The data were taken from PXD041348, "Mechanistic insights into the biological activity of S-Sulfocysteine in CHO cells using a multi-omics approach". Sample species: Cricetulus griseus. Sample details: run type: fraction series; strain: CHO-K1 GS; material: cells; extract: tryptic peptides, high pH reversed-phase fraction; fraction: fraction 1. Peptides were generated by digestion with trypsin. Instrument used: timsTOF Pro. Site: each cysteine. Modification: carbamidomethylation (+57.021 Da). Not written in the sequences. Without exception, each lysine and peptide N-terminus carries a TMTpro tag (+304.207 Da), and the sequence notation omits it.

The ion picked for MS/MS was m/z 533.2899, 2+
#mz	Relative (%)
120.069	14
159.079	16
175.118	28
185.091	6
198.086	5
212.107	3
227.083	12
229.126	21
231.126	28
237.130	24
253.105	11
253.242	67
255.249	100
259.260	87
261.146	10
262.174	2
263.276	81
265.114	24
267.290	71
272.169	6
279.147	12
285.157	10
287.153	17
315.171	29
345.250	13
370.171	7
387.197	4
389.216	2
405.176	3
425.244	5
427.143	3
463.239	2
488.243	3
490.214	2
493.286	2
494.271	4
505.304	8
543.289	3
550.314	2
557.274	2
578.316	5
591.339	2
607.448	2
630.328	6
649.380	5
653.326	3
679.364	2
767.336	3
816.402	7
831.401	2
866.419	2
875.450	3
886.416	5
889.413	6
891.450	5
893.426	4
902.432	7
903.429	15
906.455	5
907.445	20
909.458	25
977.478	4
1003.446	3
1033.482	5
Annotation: {"y1": 175.12, "y2": 272.17, "y3-NH3": 370.17, "y3": 387.20, "y5": 543.29, "y6": 630.33, "b4": 679.36, "b6": 891.45}
Matches:
  MSVGDPR [very likely]
Modifications: only the fixed ones; Explained intensity: 7%; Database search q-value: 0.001; Neutral mass: 1064.565 Da